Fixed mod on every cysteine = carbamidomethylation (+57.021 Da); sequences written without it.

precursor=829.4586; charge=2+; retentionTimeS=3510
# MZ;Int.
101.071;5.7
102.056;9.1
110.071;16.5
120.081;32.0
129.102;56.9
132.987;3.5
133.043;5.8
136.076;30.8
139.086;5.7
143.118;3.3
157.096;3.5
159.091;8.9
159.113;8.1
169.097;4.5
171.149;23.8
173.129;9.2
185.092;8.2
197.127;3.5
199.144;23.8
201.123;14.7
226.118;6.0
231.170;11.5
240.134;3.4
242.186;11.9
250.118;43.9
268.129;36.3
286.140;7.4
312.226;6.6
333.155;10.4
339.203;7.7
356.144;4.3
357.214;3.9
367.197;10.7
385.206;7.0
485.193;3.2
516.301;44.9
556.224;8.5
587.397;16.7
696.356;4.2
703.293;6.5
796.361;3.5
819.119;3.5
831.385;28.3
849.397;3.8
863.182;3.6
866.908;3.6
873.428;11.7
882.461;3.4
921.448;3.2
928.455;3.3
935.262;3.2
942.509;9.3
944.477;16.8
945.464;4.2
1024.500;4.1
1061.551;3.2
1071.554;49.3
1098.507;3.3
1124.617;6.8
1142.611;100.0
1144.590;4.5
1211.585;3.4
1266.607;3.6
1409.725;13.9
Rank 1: VVIKFPEEEAPSTVL
Est. probability: 0.90
Also possible: none found
Modified residues: none; Bonds covered: 6 of 14; Source protein: Dolichyl-diphosphooligosaccharide--protein glycosyltransferase subunit 2 (Rpn2, Q9DBG6); Location: 501-515
Interpreted peaks:
immonium E	102.056
immonium F	120.081
a2	171.149
b2	199.144
y2	231.170
PST-H2O internal	268.129
PST internal	286.140
b3	312.226
PEE internal	356.144
PSTV internal	385.206
y5	516.301
PEEEA internal	556.224
b5	587.397
b9	1071.554
b10-H2O	1124.617
b10	1142.611
b13-H2O	1409.725

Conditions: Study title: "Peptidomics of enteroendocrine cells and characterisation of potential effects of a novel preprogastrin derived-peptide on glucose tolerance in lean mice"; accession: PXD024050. Source species: Mus musculus. Peptidomics of mouse enteroendocrine cells (FACS-purified NeuroD1/YFP-positive cells), gastrointestinal tissue and primary intestinal culture supernatants to identify novel gut-derived peptides. Designs include regional comparison along the gut, basal versus forskolin/IBMX/glucose-stimulated secretion, and lean versus high fat diet-fed mice. Selected candidate peptides were then tested in vivo for effects on glucose tolerance. The peptides were analyzed without enzymatic digestion. The instrument was Q Exactive.